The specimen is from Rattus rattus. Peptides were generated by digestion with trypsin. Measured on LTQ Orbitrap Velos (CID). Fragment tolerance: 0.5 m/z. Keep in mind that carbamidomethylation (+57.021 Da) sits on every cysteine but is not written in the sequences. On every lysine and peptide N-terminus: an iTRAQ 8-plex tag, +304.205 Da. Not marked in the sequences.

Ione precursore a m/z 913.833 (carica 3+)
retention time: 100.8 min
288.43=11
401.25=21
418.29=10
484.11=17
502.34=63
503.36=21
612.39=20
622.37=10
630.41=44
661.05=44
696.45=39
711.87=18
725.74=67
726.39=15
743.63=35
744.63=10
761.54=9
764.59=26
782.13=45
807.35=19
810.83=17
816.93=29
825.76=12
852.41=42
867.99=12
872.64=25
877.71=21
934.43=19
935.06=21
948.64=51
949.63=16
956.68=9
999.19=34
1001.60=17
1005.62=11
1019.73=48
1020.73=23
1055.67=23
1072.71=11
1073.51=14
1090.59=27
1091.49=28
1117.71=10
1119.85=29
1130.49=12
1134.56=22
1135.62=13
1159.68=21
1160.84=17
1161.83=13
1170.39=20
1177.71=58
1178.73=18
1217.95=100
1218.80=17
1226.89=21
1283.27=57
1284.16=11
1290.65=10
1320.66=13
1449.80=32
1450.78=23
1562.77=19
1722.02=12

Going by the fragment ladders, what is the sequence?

The precursor's neutral mass is 2738.477 Da, given m/z 913.833 and charge 3+.

The y ions, taken from the C-terminus, build up from water plus a proton (19.018):
y2 288.43: +269.41 = perhaps L/I + R (order unknown)
y3 401.25: +112.82 = L/I
y4 502.34: +101.09 = T
y5 630.41: +128.07 = Q
y6 743.63: +113.22 = L/I
y7 872.64: +129.01 = E
y8 1019.73: +147.09 = F
y9 1090.59: +70.86 = A
y10 1177.71: +87.12 = S
y11 1290.65: +112.94 = L/I
Delta mass, final y ion to intact peptide (MH+): 1448.83 = a gap of unknown composition

Here is the b series, read from the N-terminus and starting from a proton (1.007):
b1 418.29: +417.28 = L/I with the terminal +304.21
b? 764.59: +346.30 = perhaps C(+57.02) + W (order unknown)
b? 877.71: +113.12 = L/I
b? 948.64: +70.93 = A
b? 1005.62: +56.98 = G
b? 1134.56: +128.94 = E
b? 1320.66: +186.10 = perhaps W, or A + D, or E + G, or S + V (order unknown)
b? 1449.80: +129.14 = E
b? 1562.77: +112.97 = L/I

So far the sequence reads L(346.30 Da)LAGE(186.10 Da)ELSAFELQTL(269.41 Da), with masses in place of the unread parts. Read L as L or I.

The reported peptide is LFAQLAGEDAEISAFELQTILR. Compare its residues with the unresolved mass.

346.30 Da is FAQ, whose residues add up to 346.164.
186.10 Da is DA, whose residues add up to 186.064.
269.41 Da is LR, whose residues add up to 269.185.
Whole peptide: calculated 2738.480 Da, measured 2738.477.

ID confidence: 0.99
Labelled peaks: 288.43 y2 | 401.25 y3 | 418.29 b1 | 502.34 y4 | 503.36 y4 isotope | 612.39 y5-H2O | 630.41 y5 | 661.05 b10 2+ | 725.74 b11 2+ | 743.63 y6 | 744.63 y6 isotope | 764.59 b4 | 782.13 b12 2+ | 825.76 b13 2+ | 867.99 y15 2+ | 872.64 y7 | 877.71 b5 | 934.43 b15 2+ | 948.64 b6 | 949.63 b6 isotope | 999.19 b16 2+ | 1001.60 y8-H2O | 1005.62 b7 | 1019.73 y8 | 1020.73 y8 isotope | 1055.67 b17 2+ | 1072.71 y9-H2O | 1090.59 y9 | 1117.71 b8-NH3 | 1119.85 b18 2+ | 1134.56 b8 | 1135.62 b8 isotope | 1159.68 y10-H2O | 1160.84 y10-H2O isotope | 1170.39 b19 2+ | 1177.71 y10 | 1178.73 y10 isotope | 1217.95 b20-H2O 2+ | 1226.89 b20 2+ | 1283.27 b21 2+ | 1290.65 y11 | 1320.66 b10 | 1449.80 b11 | 1450.78 b11 isotope | 1562.77 b12